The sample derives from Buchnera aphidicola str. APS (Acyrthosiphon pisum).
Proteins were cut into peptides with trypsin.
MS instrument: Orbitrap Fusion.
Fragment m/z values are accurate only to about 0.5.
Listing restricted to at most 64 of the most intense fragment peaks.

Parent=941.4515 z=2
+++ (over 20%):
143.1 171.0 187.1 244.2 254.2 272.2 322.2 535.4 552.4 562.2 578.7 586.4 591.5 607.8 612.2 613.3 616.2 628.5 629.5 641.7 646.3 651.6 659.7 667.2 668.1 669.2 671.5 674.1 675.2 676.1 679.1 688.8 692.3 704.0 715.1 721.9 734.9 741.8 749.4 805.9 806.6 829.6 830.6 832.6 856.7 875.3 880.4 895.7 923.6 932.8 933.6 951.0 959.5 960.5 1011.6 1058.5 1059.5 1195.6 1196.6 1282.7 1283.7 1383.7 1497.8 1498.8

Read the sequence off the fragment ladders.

The precursor is at m/z 941.4515, its charge is 2+, and its neutral mass is 1880.888 Da.

y series, read from the C-terminus, starting from water plus a proton (19.018):
y2 322.2: +303.2 = tentatively F + R, or M(+15.99) + R, order unknown
y4 552.4: +230.2 = tentatively D + D, or E + T, or M + V, order unknown
y5 667.2: +114.8 = D
y6 830.6: +163.4 = Y
y7 959.5: +128.9 = E
y8 1058.5: +99.0 = V
y9 1195.6: +137.1 = H
y10 1282.7: +87.1 = S
y11 1383.7: +101.0 = T
y12 1497.8: +114.1 = N
Last y ion to MH+: 384.1 = a stretch of undetermined residues

Here is the b series, read from the N-terminus and starting from a proton (1.007):
b2 171.0: +170.0 = tentatively A + V, or G + L/I, order unknown
b3 272.2: +101.2 = T
b ion 923.6: +651.4 = a stretch of undetermined residues

Between the cleavages of b 272.2 and y 1497.8, by the precursor mass: 112.9 = L/I

Partial sequence: <170.0>TLNTSHVEYD<230.2><303.2>. Mass does not tell L from I, so L stands for either.

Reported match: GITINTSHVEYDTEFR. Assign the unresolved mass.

170.0 Da is GI, whose residues add up to 170.106.
230.2 Da is TE, whose residues add up to 230.090.
303.2 Da is FR, whose residues add up to 303.170.
Its calculated mass is 1880.890 Da, and the precursor gives 1880.888.

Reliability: 99%
Fragment annotation:
a2 143.1
b2 171.0
a3 244.2
b3-H2O 254.2
b3 272.2
y2 322.2
y4 552.4
y10²⁺ 641.7
y5 667.2
y11²⁺ 692.3
y12²⁺ 749.4
y13²⁺ 805.9
y6 830.6
y14²⁺ 856.7
b9 923.6
precursor-H2O²⁺ 932.8
y7 959.5
y7 isotope 960.5
y8 1058.5
y8 isotope 1059.5
y9 1195.6
y9 isotope 1196.6
y10 1282.7
y10 isotope 1283.7
y11 1383.7
y12 1497.8
y12 isotope 1498.8